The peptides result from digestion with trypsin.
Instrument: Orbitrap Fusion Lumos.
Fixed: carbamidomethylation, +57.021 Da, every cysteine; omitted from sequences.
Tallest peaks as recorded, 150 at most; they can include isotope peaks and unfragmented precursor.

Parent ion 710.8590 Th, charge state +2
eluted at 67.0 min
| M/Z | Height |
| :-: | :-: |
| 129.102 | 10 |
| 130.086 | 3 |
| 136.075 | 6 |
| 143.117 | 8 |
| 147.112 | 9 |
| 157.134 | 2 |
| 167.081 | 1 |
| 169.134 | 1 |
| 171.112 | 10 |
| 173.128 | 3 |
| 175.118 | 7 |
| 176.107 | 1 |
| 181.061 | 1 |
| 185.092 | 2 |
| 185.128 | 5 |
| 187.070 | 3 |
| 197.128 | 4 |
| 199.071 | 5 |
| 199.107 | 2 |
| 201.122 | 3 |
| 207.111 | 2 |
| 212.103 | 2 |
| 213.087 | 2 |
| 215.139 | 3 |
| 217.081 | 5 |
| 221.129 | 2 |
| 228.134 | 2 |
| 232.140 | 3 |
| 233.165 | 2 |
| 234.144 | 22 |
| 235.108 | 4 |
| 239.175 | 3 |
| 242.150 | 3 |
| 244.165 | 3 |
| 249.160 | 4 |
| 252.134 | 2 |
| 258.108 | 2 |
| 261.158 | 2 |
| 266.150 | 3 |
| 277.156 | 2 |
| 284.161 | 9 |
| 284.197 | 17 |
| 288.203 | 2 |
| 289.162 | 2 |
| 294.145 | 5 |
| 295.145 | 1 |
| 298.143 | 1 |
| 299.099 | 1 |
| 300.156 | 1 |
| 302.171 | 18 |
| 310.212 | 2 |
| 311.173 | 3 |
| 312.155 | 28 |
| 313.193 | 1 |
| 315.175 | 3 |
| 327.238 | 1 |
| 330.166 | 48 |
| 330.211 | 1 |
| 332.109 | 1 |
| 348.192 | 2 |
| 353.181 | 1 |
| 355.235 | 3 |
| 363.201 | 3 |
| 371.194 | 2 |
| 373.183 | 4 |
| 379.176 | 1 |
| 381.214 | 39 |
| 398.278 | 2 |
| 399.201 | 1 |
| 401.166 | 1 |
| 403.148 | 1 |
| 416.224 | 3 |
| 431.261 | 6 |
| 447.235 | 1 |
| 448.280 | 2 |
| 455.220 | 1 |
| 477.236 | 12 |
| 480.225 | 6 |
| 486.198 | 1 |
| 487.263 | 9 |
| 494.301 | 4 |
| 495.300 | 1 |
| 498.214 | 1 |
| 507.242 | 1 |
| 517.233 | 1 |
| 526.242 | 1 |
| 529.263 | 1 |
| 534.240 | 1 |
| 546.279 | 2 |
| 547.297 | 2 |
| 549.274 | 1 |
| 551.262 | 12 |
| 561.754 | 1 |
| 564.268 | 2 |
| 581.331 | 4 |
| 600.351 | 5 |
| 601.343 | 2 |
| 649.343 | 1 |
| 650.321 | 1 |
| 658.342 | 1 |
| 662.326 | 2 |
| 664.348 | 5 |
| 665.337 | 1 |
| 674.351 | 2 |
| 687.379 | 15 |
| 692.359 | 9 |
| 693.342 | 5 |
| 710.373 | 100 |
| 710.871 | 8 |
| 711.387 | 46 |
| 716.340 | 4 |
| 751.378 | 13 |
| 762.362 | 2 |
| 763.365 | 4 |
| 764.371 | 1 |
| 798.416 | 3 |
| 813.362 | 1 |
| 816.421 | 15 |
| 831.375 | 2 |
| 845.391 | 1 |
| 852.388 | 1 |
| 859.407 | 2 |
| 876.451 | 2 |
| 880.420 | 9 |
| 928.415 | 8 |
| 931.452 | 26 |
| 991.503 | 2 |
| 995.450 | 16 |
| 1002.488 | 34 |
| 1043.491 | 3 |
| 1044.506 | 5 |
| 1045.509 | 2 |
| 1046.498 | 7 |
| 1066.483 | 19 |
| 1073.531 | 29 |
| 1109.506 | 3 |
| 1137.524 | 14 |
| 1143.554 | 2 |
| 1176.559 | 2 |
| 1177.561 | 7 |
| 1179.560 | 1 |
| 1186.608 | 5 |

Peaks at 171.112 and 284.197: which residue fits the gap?
The difference is 113.085, which corresponds to leucine or isoleucine (L/I), residue mass 113.084.

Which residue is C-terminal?
Arginine (R).

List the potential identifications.
GILAADESIATM[+15.9949]GR, 99%

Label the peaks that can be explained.
m/z 143.117: a2
m/z 171.112: b2
m/z 175.118: y1
m/z 232.140: y2
m/z 258.108: AAD internal
m/z 284.197: b3
m/z 312.155: ESI-H2O internal
m/z 327.238: a4
m/z 330.166: ESI internal
m/z 332.109: DES internal
m/z 355.235: b4
m/z 371.194: LAAD internal
m/z 379.176: y3
m/z 403.148: ADES internal
m/z 416.224: y4-CH4SO
m/z 480.225: y4
m/z 487.263: y5-CH4SO
m/z 534.240: y5-NH3
m/z 551.262: y5
m/z 600.351: y6-CH4SO
m/z 664.348: y6
m/z 687.379: y7-CH4SO
m/z 751.378: y7
m/z 816.421: y8-CH4SO
m/z 880.420: y8
m/z 931.452: y9-CH4SO
m/z 995.450: y9
m/z 1002.488: y10-CH4SO
m/z 1066.483: y10
m/z 1073.531: y11-CH4SO
m/z 1137.524: y11
m/z 1186.608: y12-CH4SO

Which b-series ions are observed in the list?
b2, b3 and b4.

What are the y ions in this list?
y1, y2, y3, y4, y5, y6, y7, y8, y9, y10 and y11.

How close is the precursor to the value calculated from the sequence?
The theoretical m/z is 710.8587, which gives an error of +0.5 ppm.

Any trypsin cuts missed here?
Count: 0.